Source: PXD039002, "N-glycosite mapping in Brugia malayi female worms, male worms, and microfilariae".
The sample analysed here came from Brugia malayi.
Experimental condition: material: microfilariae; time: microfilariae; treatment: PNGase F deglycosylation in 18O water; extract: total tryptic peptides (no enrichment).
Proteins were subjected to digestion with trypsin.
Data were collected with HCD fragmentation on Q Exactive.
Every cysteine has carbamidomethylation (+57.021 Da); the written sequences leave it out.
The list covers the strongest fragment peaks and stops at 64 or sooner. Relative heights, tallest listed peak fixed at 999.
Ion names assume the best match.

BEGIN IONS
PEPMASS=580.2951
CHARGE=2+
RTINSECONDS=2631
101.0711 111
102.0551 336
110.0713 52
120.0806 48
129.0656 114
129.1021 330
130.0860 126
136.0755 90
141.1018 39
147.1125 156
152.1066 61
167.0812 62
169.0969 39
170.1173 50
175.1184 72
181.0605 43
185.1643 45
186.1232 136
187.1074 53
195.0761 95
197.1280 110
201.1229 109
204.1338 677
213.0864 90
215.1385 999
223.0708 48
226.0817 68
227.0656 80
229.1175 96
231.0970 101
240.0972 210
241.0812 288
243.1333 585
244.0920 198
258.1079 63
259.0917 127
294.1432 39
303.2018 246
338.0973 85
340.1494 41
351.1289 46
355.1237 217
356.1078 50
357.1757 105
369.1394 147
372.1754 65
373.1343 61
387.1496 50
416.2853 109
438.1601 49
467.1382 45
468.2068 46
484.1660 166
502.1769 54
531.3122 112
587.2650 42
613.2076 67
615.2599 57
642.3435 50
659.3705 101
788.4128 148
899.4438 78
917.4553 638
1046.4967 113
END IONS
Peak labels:
Q immonium	101.0711
E immonium	102.0551
y1-H2O	129.1021
y1-NH3	130.0860
y1	147.1125
y2-H2O	186.1232
y2-NH3	187.1074
DL-CO internal	201.1229
y2	204.1338
a2	215.1385
DL internal	229.1175
EE-CO internal	231.0970
EQ-H2O internal	240.0972
EE-H2O internal	241.0812
b2	243.1333
QD internal	244.0920
EQ internal	258.1079
EE internal	259.0917
y3	303.2018
EQD-H2O internal	355.1237
QDL internal	357.1757
EEQ-H2O internal	369.1394
b3	372.1754
EQD internal	373.1343
EEQ internal	387.1496
y4	416.2853
EEQD internal	502.1769
y5	531.3122
y6-NH3	642.3435
y6	659.3705
y7	788.4128
y8-H2O	899.4438
y8	917.4553
y9	1046.4967
Top hit: LEEEQDLVGK, 0.99
Modifications: none
Formula: C49H82N12O20
Calculated mass: 1158.5768 Da
Precursor error: -1.0 ppm
Cleavages seen: 9 of 9
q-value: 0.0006
Order not shown by the fragments: none